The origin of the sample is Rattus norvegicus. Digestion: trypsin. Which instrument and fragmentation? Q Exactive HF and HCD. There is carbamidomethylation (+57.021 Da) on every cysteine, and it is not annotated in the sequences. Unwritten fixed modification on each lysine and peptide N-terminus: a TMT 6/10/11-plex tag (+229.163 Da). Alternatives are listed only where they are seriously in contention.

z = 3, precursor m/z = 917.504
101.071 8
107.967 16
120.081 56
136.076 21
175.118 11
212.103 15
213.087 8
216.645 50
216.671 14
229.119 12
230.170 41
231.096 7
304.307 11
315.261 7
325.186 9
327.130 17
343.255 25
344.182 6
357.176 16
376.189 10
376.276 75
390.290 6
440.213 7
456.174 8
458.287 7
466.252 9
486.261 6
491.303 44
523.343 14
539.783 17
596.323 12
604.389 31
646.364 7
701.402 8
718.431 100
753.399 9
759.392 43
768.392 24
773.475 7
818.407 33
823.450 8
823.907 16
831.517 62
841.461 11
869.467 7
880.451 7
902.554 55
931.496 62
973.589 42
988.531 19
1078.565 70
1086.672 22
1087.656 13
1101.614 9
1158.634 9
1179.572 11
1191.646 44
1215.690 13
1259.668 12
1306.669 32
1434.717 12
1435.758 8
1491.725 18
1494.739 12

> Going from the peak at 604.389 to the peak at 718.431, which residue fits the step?
The interval measures 114.042 and matches asparagine (N), residue mass 114.043.

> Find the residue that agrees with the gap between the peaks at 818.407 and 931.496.
Observed difference: 113.089. Matching residue: leucine or isoleucine (L/I). Residue mass: 113.084.

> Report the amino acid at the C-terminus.
K, that is, lysine.

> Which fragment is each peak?
101.071 -> immonium Q | 120.081 -> immonium F | 213.087 -> TE-H2O internal | 229.119 -> DL internal | 230.170 -> cleaved tag | 231.096 -> TE internal | 315.261 -> a_1 | 343.255 -> b_1 | 344.182 -> TEL internal | 357.176 -> LDQ internal | 376.189 -> DLF internal | 376.276 -> y_1 | 458.287 -> b_2 | 491.303 -> y_2 | 604.389 -> y_3 | 646.364 -> b_4 | 701.402 -> y_4-NH3 | 718.431 -> y_4 | 818.407 -> b_6 | 831.517 -> y_5 | 902.554 -> y_6 | 931.496 -> b_7 | 973.589 -> y_7 | 1078.565 -> b_8 | 1086.672 -> y_8 | 1191.646 -> b_9 | 1306.669 -> b_10

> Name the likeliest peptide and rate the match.
LDTSGDLFLDQTELAAINLDK
Est. probability: 99%